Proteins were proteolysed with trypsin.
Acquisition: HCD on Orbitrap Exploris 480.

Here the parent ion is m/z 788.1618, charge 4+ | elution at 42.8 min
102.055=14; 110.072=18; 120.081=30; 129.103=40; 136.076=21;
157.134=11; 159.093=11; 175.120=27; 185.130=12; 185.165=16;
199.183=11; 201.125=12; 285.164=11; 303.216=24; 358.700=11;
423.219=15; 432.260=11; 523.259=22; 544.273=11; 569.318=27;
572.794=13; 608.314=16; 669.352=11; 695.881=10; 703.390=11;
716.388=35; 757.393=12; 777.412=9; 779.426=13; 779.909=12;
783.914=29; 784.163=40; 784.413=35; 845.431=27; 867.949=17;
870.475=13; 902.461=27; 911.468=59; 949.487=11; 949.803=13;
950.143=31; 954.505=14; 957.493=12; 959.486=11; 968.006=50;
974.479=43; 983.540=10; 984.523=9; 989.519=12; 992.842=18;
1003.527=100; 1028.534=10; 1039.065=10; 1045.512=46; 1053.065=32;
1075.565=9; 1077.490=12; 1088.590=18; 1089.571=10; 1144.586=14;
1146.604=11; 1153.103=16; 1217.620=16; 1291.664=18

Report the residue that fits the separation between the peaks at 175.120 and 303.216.
The residue matching the gap of 128.096 is lysine (K), residue mass 128.095.

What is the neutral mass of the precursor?
Neutral mass: 3148.618 Da; formula: (m/z − 1.00728) × 4.

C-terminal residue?
R = arginine.

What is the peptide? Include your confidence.
IAREEGYEEIARVFASIAVAEEFHEKR (0.99)

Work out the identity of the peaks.
immonium E 102.06, immonium H 110.07, immonium F 120.08, immonium Y 136.08, a2 157.13, y1 175.12, b2 185.13, SI internal 201.13, y4++ 285.16, y2 303.22, y5++ 358.70, y6++ 423.22, y3 432.26, y8++ 523.26, y4 569.32, y9++ 572.79, y10++ 608.31, b18+++ 669.35, y5 716.39, y6 845.43, b15++ 867.95, b16-H2O++ 902.46, b16++ 911.47, b25+++ 949.80, b25+++ 13C 950.14, b17-NH3++ 959.49, b17++ 968.01, y7 974.48, b18++ 1003.53, y8 1045.51, b19++ 1053.07, b9 1077.49, y9 1144.59, b21++ 1153.10, b22++ 1217.62

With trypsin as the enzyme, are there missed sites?
Yes, 3; the enzyme did not cut after R3, R12 and K26.

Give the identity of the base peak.
The ion b18++ gives the peak at m/z 1003.527; it corresponds to the first 18 residues (IAREEGYEEIARVFASIA), charge 2+.

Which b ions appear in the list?
b2, b9, b15, b16, b17, b18, b19, b21, b22 and b25.

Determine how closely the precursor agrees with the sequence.
Calculated m/z 788.1558 implies an error of +7.6 ppm.